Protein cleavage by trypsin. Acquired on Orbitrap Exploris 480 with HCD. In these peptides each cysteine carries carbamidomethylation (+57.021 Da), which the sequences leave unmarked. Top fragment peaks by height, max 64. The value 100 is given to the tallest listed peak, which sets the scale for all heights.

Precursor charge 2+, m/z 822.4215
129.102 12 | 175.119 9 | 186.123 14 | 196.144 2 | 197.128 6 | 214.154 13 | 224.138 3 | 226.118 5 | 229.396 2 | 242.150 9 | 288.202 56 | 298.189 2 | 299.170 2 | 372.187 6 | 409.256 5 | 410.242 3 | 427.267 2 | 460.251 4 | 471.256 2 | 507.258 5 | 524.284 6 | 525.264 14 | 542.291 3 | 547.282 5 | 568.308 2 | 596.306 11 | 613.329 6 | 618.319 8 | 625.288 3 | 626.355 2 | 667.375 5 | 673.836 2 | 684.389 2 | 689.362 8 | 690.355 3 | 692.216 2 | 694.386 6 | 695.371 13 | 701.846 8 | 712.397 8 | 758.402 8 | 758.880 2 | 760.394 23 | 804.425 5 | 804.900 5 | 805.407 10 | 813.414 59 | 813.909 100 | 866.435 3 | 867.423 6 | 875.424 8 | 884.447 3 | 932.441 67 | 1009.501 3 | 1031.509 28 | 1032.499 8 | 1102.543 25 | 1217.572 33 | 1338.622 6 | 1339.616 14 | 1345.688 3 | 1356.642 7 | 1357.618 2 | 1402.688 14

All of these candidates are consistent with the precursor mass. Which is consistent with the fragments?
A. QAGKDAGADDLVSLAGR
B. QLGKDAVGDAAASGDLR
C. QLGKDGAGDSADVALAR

B, that is, QLGKDAVGDAAASGDLR.

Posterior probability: 99%
Matched peaks: y1 at 175.119; internal-GK at 186.123; a2 at 214.154; b2-H2O at 224.138; b2 at 242.150; y2 at 288.202; b3 at 299.170; y8-NH3^2 at 372.187; b4-H2O at 409.256; b4-NH3 at 410.242; b4 at 427.267; y4 at 460.251; y11-H2O^2 at 507.258; b5-H2O at 524.284; b5-NH3 at 525.264; b5 at 542.291; y5 at 547.282; b6-NH3 at 596.306; b6 at 613.329; y6 at 618.319; y7 at 689.362; b7-H2O at 694.386; b7-NH3 at 695.371; y15^2 at 701.846; b7 at 712.397; y8 at 760.394; p-H2O^2 at 813.414; p-NH3^2 at 813.909; b9-H2O at 866.435; b9-NH3 at 867.423; y9 at 875.424; b9 at 884.447; y10 at 932.441; b11-NH3 at 1009.501; y11 at 1031.509; y12 at 1102.543; y13 at 1217.572; b15-H2O at 1338.622; b15-NH3 at 1339.616; b15 at 1356.642; y15 at 1402.688